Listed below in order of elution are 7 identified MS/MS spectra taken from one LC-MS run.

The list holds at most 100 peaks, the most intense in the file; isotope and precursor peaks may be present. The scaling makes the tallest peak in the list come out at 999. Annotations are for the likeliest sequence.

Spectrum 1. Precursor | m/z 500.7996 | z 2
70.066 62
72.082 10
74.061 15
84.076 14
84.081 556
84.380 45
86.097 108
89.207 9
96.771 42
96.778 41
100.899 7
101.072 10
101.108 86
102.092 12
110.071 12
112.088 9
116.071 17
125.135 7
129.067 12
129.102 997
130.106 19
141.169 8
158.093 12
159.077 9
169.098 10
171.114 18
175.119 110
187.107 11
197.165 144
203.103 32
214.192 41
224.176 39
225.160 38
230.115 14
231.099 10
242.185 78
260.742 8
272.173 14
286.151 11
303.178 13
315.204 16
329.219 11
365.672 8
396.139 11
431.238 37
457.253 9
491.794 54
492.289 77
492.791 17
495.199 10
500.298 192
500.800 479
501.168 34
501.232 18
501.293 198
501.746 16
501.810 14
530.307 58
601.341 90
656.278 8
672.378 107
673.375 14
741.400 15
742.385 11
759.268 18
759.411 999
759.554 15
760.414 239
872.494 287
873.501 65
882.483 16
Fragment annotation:
175.119  y1 +R
303.178  y2 +Q
431.238  y3 +Q
530.307  y4 +V
601.341  y5 +A
672.378  y6 +A
759.411  y7 +S
872.494  y8 +I
242.185  b2 +KI
329.219  b3 +S
158.093  y1-NH3
286.151  y2-NH3
741.400  y7-H2O
742.385  y7-NH3
224.176  b2-H2O
225.160  b2-NH3
101.108  a1
214.192  a2
491.794  parent-H2O^2
492.289  parent-NH3^2
500.800  parent^2
159.077  internal-SA
171.114  internal-AV
230.115  internal-SAA
72.082  imm V
84.081  imm K-NH3
86.097  imm L/I
101.072  imm Q
112.088  imm R-NH3
492.791  parent-NH3^2 iso1
673.375  y6 iso1
760.414  y7 iso1
873.501  y8 iso1
Call: KISAAVQQR (confidence 99%)
Modifications: none; Monoisotopic mass: 999.5825 Da; Residues the ladder does not order: none

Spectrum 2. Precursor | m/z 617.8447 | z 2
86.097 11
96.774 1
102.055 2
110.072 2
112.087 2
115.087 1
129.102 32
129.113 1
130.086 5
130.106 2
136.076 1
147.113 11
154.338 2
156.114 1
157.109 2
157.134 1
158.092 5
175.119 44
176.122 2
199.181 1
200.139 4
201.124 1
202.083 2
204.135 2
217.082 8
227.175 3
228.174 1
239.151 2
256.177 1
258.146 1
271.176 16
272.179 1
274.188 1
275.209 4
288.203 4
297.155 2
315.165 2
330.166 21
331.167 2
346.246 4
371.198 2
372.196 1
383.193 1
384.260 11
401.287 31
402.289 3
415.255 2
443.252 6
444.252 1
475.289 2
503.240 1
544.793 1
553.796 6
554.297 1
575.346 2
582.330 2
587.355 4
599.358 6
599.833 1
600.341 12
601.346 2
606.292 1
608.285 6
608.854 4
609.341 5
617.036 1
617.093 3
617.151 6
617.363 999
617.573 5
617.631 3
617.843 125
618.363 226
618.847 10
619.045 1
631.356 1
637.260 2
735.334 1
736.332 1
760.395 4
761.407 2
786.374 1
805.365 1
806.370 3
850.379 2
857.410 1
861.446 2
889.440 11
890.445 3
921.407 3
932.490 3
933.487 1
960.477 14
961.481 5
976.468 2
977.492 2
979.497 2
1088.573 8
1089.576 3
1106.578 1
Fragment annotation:
147.113  y1 +K
275.209  y2 +K
346.246  y3 +A
475.289  y4 +E
979.497  y8
256.177  b2 +VR
371.198  b3 +D
631.356  b5 +LF
760.395  b6 +E
889.440  b7 +E
960.477  b8 +A
1088.573  b9 +K
544.793  b9^2
129.102  y1-H2O
130.086  y1-NH3
239.151  b2-NH3
372.196  b6-NH3^2
861.446  a7
932.490  a8
609.341  parent-NH3^2
617.843  parent^2
86.097  imm L/I
102.055  imm E
112.087  imm R-NH3
129.113  imm R
130.106  y1-H2O iso1
890.445  b7 iso1
933.487  a8 iso1
961.481  b8 iso1
1089.576  b9 iso1
Call: VRDLFEEAKK (confidence 99%)
Modifications: none; Monoisotopic mass: 1233.6717 Da; Residues the ladder does not order: V1-R2, L4-F5

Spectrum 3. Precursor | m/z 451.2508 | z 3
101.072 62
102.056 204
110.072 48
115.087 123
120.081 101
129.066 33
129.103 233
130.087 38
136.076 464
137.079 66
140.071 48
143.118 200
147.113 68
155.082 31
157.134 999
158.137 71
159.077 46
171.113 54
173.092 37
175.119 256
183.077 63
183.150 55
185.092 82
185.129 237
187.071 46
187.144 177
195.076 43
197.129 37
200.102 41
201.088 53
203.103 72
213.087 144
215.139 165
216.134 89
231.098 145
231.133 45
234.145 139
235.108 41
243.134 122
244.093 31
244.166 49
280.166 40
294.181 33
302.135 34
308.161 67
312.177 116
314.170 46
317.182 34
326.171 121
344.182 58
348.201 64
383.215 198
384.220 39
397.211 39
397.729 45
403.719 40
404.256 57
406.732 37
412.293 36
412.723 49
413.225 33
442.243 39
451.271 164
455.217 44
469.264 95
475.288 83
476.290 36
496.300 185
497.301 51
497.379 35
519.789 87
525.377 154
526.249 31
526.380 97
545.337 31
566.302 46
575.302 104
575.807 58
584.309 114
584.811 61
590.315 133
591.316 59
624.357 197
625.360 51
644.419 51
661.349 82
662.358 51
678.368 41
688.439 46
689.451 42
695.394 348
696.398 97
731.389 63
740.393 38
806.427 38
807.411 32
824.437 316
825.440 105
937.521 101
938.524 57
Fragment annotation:
175.119  y1 +R
312.177  y2 +H
383.215  y3 +A
496.300  y4 +L
624.357  y5 +Q
695.394  y6 +A
348.201  y6^2
824.437  y7 +E
412.723  y7^2
937.521  y8 +L
469.264  y8^2
519.789  y9^2 +T
584.309  y10^2 +E
185.129  b2 +AI
314.170  b3 +E
678.368  y6-NH3
806.427  y7-H2O
807.411  y7-NH3
403.719  y7-H2O^2
575.302  y10-H2O^2
397.211  b4-H2O
157.134  a2
173.092  internal-EA-CO
183.077  internal-EA-H2O
187.144  internal-TL-CO
197.129  internal-TL-H2O
200.102  internal-AQ
201.088  internal-EA
203.103  internal-ET-CO
213.087  internal-ET-H2O
215.139  internal-TL
231.098  internal-ET
243.134  internal-IE
326.171  internal-IET-H2O
344.182  internal-IET
101.072  imm Q
102.056  imm E
110.072  imm H
158.137  a2 iso1
384.220  y3 iso1
413.225  y7^2 iso1
497.301  y4 iso1
575.807  y10-H2O^2 iso1
584.811  y10^2 iso1
625.360  y5 iso1
696.398  y6 iso1
825.440  y7 iso1
938.524  y8 iso1
Call: AIETLEAQLAHR (confidence 99%)
Modifications: none; Monoisotopic mass: 1350.7256 Da; Residues the ladder does not order: A1-I2

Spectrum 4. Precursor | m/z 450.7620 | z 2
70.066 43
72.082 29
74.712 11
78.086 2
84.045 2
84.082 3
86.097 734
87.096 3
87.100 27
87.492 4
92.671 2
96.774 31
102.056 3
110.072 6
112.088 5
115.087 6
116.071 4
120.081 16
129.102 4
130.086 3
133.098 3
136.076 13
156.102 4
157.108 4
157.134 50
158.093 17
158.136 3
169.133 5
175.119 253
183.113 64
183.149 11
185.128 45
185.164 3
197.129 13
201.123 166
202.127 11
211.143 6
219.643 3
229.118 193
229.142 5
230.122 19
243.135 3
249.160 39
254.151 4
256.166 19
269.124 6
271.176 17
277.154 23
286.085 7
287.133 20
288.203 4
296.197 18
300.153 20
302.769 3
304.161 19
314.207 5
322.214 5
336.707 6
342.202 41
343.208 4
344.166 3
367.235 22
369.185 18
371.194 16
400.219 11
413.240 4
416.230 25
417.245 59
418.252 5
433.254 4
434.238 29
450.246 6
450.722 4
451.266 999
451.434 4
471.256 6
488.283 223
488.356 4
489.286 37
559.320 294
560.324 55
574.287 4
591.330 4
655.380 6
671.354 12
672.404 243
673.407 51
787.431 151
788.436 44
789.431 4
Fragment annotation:
175.119  y1 +R
304.161  y2 +E
417.245  y3 +L
488.283  y4 +A
559.320  y5 +A
672.404  y6 +L
336.707  y6^2
787.431  y7 +D
229.118  b2 +LD
342.202  b3 +L
413.240  b4 +A
157.108  y1-H2O
158.093  y1-NH3
287.133  y2-NH3
400.219  y3-NH3
471.256  y4-NH3
655.380  y6-NH3
201.123  a2
314.207  a3
157.134  internal-LA-CO
185.128  internal-LA
243.135  internal-LE
256.166  internal-LAA
300.153  internal-DLA
371.194  internal-DLAA
84.045  imm E-H2O
86.097  imm L/I
102.056  imm E
112.088  imm R-NH3
87.100  imm L/I iso1
158.136  internal-LA-CO iso1
202.127  a2 iso1
230.122  b2 iso1
343.208  b3 iso1
418.252  y3 iso1
489.286  y4 iso1
560.324  y5 iso1
673.407  y6 iso1
788.436  y7 iso1
Call: LDLAALER (confidence 99%)
Modifications: none; Monoisotopic mass: 899.5076 Da; Residues the ladder does not order: none

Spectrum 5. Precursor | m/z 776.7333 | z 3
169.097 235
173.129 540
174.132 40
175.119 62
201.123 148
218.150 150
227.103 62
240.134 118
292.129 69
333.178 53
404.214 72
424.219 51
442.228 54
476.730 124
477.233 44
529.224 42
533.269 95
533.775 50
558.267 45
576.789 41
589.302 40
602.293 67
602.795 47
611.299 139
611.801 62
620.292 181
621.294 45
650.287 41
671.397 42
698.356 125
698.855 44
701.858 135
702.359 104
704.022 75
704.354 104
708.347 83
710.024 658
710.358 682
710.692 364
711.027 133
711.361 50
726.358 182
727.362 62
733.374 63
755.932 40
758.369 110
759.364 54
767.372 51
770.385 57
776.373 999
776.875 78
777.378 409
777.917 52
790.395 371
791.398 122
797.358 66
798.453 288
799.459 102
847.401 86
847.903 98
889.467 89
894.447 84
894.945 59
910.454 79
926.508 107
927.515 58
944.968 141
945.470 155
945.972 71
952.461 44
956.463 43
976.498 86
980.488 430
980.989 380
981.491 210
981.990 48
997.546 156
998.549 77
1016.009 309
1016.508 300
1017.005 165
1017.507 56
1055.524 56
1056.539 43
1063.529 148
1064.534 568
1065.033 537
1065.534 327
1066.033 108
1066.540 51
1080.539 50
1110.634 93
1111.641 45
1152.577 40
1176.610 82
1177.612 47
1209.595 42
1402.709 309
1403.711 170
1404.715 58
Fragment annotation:
218.150  y2 +AK
333.178  y3 +D
404.214  y4 +A
620.292  y6 +SE
733.374  y7 +L
790.395  y8 +G
889.467  y9 +V
976.498  y10 +S
1063.529  y11 +S
1176.610  y12 +I
1402.709  y14 +PE
701.858  y14^2
770.385  y15^2 +H
894.447  y17^2 +FT
944.968  y18^2 +T
980.488  y19^2 +A
1016.009  y20^2 +A
1064.534  y21^2 +P
710.024  y21^3
201.123  b2 +SI
1152.577  b11
576.789  b11^2
1055.524  y21-H2O^2
173.129  a2
169.097  internal-PA
227.103  internal-PE
240.134  internal-PAA
589.302  internal-PAATFT
174.132  a2 iso1
621.294  y6 iso1
702.359  y14^2 iso1
710.358  y21^3 iso1
710.692  y21^3 iso2
711.027  y21^3 iso3
791.398  y8 iso1
894.945  y17^2 iso1
945.470  y18^2 iso1
945.972  y18^2 iso2
980.989  y19^2 iso1
981.491  y19^2 iso2
981.990  y19^2 iso3
1016.508  y20^2 iso1
1017.005  y20^2 iso2
1017.507  y20^2 iso3
1065.033  y21^2 iso1
1065.534  y21^2 iso2
1066.033  y21^2 iso3
1177.612  y12 iso1
1403.711  y14 iso1
1404.715  y14 iso2
Call: SIPAATFTHPEISSVGLSEADAK (confidence 99%)
Modifications: none; Monoisotopic mass: 2327.1645 Da; Residues the ladder does not order: S1-I2, F7-T8, P10-E11, S18-E19, A22-K23

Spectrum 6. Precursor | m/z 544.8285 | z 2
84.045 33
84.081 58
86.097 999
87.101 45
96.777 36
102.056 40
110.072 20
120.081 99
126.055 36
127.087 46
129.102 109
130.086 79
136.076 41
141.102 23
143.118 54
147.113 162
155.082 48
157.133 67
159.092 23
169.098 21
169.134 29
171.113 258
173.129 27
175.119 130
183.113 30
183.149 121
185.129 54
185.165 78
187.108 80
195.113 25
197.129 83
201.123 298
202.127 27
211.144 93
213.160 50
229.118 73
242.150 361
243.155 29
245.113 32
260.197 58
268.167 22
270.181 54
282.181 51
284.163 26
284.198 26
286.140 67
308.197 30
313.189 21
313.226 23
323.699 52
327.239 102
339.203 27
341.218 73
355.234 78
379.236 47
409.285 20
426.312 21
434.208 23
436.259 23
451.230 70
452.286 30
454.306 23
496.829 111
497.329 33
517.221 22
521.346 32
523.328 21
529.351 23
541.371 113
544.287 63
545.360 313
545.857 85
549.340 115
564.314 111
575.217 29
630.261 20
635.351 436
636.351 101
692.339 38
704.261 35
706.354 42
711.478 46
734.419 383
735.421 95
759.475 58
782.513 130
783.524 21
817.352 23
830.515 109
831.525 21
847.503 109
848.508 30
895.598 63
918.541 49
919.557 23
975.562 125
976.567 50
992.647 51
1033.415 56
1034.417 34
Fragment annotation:
175.119  y1 +R
451.230  y3 +FE
564.314  y4 +L
635.351  y5 +A
734.419  y6 +V
847.503  y7 +L
918.541  y8 +A
975.562  y9 +G
171.113  b2 +LG
242.150  b3 +A
355.234  b4 +L
454.306  b5 +V
434.208  y3-NH3
143.118  a2
327.239  a4
157.133  internal-AL-CO
185.129  internal-AL
185.165  internal-LV-CO
213.160  internal-LV
284.198  internal-ALV
341.218  internal-GALV
84.045  imm E-H2O
86.097  imm L/I
102.056  imm E
120.081  imm F
87.101  imm L/I iso1
243.155  b3 iso1
636.351  y5 iso1
735.421  y6 iso1
848.508  y7 iso1
976.567  y9 iso1
Call: LGALVALFER (confidence 99%)
Modifications: none; Monoisotopic mass: 1087.6390 Da; Residues the ladder does not order: F8-E9

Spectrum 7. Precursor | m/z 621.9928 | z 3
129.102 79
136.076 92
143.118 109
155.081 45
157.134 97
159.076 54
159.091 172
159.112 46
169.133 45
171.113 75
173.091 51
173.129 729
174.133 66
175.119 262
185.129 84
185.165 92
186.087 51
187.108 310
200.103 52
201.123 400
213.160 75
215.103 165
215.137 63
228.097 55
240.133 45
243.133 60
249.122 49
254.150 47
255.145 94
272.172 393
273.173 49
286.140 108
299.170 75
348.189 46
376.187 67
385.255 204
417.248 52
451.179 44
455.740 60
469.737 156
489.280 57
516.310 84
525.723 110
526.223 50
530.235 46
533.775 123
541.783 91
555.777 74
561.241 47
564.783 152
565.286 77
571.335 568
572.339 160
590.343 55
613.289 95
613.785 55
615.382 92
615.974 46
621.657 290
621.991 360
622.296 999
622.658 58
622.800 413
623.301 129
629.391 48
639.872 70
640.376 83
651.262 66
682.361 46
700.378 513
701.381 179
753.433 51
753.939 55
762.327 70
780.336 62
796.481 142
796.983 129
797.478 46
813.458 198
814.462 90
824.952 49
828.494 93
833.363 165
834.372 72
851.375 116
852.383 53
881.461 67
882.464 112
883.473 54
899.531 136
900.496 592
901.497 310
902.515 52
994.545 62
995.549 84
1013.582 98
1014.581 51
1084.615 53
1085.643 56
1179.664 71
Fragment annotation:
175.119  y1 +R
272.172  y2 +P
385.255  y3 +L
571.335  y4 +W
700.378  y5 +E
813.458  y6 +L
900.496  y7 +S
1013.582  y8 +I
1084.615  y9 +A
201.123  b2 +TV
348.189  b3 +F
780.336  b7
851.375  b8 +A
255.145  y2-NH3
682.361  y5-H2O
762.327  b7-H2O
833.363  b8-H2O
173.129  a2
621.991  parent^3
157.134  internal-AI-CO
185.129  internal-AI
215.137  internal-LE-CO
243.133  internal-LE
249.122  internal-FT
451.179  internal-FTSD
159.091  imm W
174.133  a2 iso1
273.173  y2 iso1
572.339  y4 iso1
701.381  y5 iso1
814.462  y6 iso1
834.372  b8-H2O iso1
852.383  b8 iso1
901.497  y7 iso1
1014.581  y8 iso1
Call: TVFTSDEAISLEWLPR (confidence 99%)
Modifications: none; Monoisotopic mass: 1862.9414 Da; Residues the ladder does not order: T1-V2, T4-E7

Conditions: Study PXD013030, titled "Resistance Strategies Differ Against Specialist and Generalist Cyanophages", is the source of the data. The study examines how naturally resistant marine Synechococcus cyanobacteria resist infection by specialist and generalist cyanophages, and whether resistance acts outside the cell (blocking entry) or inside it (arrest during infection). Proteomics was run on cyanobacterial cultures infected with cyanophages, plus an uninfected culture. Experimental condition: organism: Synechococcus; treatment: cyanophage infection. Cleaved with trypsin. MS/MS on Q Exactive, fragmentation by HCD.